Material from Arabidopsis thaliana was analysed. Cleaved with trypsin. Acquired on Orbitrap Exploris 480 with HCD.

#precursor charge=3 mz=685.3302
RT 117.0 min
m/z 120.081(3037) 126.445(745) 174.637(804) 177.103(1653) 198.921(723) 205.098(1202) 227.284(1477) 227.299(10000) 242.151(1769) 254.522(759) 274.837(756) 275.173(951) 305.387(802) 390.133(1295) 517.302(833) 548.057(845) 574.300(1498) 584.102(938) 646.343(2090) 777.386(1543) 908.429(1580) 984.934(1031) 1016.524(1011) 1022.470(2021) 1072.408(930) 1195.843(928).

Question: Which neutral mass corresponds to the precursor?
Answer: Result 2052.969 Da; calc: (m/z − 1.00728) × 3.

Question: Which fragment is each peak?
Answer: imm. F 120.081 | a2 177.103 | b2 205.098 | y2 275.173 | internal-MQ[Deamidated]E 390.133 | y4 517.302 | b5 574.300 | y5 646.343 | y6 777.386 | y7 908.429 | y8 1022.470

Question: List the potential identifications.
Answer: GFLQQPDFVNMMQ[Deamidated]EIQK
Posterior probability: 0.98

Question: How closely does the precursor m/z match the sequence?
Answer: Error in ppm: +1.9 (calculated m/z 685.3289).

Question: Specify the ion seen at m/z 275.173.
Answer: m/z 275.173: y2, the last 2 residues (QK), charge 1+.

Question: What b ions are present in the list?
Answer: b2 and b5.